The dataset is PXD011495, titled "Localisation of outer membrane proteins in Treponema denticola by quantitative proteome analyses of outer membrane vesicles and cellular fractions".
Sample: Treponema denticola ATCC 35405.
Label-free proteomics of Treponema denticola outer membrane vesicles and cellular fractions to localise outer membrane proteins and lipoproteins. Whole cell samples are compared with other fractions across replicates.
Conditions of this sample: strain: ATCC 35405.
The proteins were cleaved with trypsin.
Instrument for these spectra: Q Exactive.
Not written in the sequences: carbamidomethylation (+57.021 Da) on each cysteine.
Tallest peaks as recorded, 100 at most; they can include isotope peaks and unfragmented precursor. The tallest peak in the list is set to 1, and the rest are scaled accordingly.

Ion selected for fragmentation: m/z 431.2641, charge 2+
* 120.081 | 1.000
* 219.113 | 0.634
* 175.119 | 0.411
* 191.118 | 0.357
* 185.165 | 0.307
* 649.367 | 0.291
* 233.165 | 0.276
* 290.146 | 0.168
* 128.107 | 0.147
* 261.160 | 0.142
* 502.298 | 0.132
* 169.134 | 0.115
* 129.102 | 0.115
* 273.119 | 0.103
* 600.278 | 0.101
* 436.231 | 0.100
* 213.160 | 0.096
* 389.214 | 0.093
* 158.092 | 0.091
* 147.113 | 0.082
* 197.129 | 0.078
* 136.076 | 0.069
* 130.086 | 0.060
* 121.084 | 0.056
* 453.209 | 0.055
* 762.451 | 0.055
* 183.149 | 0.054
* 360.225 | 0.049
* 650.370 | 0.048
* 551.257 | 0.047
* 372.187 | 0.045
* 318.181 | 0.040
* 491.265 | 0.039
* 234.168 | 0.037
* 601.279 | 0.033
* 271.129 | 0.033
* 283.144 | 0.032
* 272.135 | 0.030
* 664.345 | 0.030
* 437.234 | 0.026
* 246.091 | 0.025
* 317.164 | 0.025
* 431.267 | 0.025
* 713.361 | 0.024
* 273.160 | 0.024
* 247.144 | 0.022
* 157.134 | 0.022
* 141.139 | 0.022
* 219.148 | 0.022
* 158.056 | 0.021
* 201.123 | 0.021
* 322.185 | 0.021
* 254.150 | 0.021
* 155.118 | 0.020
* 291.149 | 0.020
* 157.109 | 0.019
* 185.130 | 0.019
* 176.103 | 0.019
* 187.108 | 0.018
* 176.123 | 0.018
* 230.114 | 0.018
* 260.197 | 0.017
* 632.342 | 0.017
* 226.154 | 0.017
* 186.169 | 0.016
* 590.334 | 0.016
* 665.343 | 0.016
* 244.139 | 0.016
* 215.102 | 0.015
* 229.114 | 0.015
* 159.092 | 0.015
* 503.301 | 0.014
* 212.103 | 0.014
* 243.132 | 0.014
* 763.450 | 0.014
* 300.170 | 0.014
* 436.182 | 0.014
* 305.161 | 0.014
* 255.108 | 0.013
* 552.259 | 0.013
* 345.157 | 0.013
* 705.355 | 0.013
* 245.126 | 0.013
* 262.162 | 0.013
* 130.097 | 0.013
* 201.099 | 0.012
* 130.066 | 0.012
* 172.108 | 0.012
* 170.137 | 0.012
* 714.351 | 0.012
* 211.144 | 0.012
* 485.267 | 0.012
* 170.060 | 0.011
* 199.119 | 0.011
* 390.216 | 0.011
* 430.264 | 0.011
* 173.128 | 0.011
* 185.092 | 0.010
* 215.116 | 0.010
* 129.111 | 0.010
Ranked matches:
* VLFLVDR | very strong
PTMs: none
What each peak is:
imm F 120.08
y1 175.12
a2 185.17
y5 649.37
internal LF-CO 233.17
y2 290.15
internal LF 261.16
y4 502.30
y2-NH3 273.12
b2 213.16
y3 389.21
y1-NH3 158.09
imm F M+1 121.08
y6 762.45
b3 360.23
y5 M+1 650.37
y3-NH3 372.19
internal LF-CO M+1 234.17
y2-H2O 272.14
y2 M+1 291.15
y1-H2O 157.11
internal VD-CO 187.11
y1 M+1 176.12
y5-NH3 632.34
a2 M+1 186.17
internal VD 215.10
y4 M+1 503.30
y6 M+1 763.45
internal LF M+1 262.16
y4-NH3 485.27
y3 M+1 390.22